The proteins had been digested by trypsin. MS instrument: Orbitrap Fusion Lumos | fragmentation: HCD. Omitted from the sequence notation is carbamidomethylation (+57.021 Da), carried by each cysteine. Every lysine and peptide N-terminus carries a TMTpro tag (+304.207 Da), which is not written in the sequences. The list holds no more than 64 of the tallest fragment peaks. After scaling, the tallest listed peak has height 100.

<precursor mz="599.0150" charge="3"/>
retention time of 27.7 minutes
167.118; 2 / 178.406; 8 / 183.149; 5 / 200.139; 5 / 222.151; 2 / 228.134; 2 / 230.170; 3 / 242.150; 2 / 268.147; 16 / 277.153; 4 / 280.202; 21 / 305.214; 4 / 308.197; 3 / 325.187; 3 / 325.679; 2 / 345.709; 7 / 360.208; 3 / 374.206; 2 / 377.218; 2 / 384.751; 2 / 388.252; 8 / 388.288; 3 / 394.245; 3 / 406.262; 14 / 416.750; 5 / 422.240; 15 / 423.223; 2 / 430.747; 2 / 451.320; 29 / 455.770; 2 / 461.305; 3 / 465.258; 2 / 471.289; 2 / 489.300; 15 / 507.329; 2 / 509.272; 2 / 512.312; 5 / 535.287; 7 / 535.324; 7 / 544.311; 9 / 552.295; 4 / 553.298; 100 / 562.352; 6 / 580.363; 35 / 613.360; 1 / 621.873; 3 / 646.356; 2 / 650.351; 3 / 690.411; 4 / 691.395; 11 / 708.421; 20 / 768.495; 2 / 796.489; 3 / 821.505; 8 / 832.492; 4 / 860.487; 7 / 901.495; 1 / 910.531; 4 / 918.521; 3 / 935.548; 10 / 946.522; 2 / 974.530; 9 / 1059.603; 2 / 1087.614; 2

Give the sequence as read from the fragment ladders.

Neutral precursor mass: 1794.023 Da, from m/z 599.0150 at charge 3+.

y ions, from the C-terminus, starting at water plus a proton (19.018):
y1 451.320: +432.302 = K(+304.21)
y2 580.363: +129.043 = E
y3 708.421: +128.058 = Q
y4 821.505: +113.084 = L/I
y5 935.548: +114.043 = N
Between the last y ion and the whole peptide (MH+): 859.48 = residues left unassigned

The b series is read from the N-terminus and starts from a proton (1.007):
b1 406.262: +405.255 = T with the terminal +304.21
b2 553.298: +147.036 = M(+15.99)
b3 650.351: +97.053 = P
b5 860.487: +210.136 = a gap, perhaps L/I + P
b6 974.530: +114.043 = N
b7 1087.614: +113.084 = L/I
Going from the last b ion to the whole peptide (MH+ minus water): 689.41 = residues left unassigned

Putting the steps together: TM[Oxidation]P<210.136>NLQEK. This is not a full sequence. Mass does not tell L from I, so L stands for either.

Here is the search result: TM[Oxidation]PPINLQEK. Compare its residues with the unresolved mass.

PI weighs 210.137, for the gap of 210.136.
Calculated mass 1794.021 Da; observed 1794.023 Da.

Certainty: 0.99
Labelled peaks: 200.139 internal IN-CO, 228.134 internal IN, 242.150 internal LQ, 305.214 whole tag, 308.197 internal PPI, 325.187 internal PIN, 345.709 y3-H2O^2+, 406.262 b1, 422.240 internal PPIN, 451.320 y1, 489.300 b2-CH4SO, 535.287 b2-H2O, 535.324 internal PPINL, 553.298 b2, 562.352 y2-H2O, 580.363 y2, 613.360 y8-NH3^2+, 621.873 y8^2+, 650.351 b3, 690.411 y3-H2O, 691.395 y3-NH3, 708.421 y3, 796.489 b5-CH4SO, 821.505 y4, 832.492 a5, 860.487 b5, 910.531 b6-CH4SO, 918.521 y5-NH3, 935.548 y5, 974.530 b6, 1087.614 b7